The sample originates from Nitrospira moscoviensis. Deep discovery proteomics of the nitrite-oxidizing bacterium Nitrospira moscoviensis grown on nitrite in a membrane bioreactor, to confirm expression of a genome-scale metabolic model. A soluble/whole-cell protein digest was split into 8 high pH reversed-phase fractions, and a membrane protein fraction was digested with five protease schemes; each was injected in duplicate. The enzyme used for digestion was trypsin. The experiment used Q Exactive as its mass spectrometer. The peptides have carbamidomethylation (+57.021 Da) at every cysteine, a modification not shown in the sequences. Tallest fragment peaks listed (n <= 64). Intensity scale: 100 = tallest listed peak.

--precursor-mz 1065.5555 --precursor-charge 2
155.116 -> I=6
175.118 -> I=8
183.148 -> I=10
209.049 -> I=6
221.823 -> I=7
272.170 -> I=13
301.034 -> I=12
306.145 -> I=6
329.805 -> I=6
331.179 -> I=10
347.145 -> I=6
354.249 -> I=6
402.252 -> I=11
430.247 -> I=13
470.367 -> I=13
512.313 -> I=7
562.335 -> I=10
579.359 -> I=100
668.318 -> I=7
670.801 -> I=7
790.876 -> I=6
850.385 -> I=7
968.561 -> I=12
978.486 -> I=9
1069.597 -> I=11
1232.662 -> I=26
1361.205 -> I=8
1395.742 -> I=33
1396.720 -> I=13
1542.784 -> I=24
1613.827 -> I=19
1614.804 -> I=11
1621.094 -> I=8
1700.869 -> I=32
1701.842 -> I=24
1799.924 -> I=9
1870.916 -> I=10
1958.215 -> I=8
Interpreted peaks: 175.118 y(1) +R, 272.170 y(2) +P, 579.359 y(5) +PPI, 968.561 y(8) +FLE, 1069.597 y(9) +T, 1232.662 y(10) +Y, 1395.742 y(11) +Y, 1542.784 y(12) +F, 1613.827 y(13) +A, 1700.869 y(14) +S, 1799.924 y(15) +V, 331.179 b(3) +KMA, 430.247 b(4) +V, 978.486 b(17)++, 562.335 y(5)-NH3, 402.252 a(4), 306.145 int(SAF)
Candidate peptides:
1. KMAVSAFYYTFLEPPIPR 99%
Mods: none | Chemical formula: C103H152N22O25S | Calculated mass: 2129.1020 Da | Precursor mass error: -2.6 ppm | Share of listed intensity explained: 65% | Protein: Putative Nitrite oxidoreductase, cytochrome c containing membrane subunit (NITMOv2_3640, A0A0K2GHE3) | Location: 541-558 | Residues the ladder does not order: K1-A3, F11-E13, P14-I16